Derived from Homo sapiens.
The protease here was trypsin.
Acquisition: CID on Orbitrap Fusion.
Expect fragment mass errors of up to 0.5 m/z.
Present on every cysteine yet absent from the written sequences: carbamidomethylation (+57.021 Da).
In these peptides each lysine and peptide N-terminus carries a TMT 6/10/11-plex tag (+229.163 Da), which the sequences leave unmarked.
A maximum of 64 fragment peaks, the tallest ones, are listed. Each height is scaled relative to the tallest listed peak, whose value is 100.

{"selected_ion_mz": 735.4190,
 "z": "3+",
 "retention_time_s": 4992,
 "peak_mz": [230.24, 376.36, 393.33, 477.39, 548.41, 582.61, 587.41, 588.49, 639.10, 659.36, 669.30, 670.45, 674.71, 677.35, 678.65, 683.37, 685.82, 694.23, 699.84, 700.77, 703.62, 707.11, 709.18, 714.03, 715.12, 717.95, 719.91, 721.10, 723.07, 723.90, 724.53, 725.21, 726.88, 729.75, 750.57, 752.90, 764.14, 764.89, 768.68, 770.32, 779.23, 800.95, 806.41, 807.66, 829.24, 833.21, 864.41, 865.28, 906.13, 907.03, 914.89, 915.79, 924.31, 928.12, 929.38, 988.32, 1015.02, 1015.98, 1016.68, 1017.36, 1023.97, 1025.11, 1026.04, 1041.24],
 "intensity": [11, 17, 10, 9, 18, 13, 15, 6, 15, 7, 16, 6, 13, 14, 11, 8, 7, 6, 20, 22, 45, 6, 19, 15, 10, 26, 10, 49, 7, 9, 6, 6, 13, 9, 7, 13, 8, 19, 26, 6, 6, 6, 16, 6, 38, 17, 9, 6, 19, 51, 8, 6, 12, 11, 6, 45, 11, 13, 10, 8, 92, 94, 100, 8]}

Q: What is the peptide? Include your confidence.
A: YFETSALKEEATK
Probability correct: 99%

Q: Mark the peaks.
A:
- y1, 376.36
- b1, 393.33
- y2, 477.39
- y3, 548.41
- y6++, 582.61
- y7++, 639.10
- y4-H2O, 659.36
- b3, 669.30
- b3 isotope, 670.45
- y8++, 674.71
- y4, 677.35
- b8++, 699.84
- y9++, 717.95
- b9++, 764.89
- y10++, 768.68
- b4, 770.32
- y5, 806.41
- b10++, 829.24
- y11++, 833.21
- b11++, 864.41
- b12-H2O++, 906.13
- b12++, 914.89

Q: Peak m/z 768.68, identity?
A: You are looking at y10++ at m/z 768.68, which corresponds to the last 10 residues (TSALKEEATK), charge 2+.

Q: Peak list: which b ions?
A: b1, b3, b4, b8, b9, b10, b11 and b12.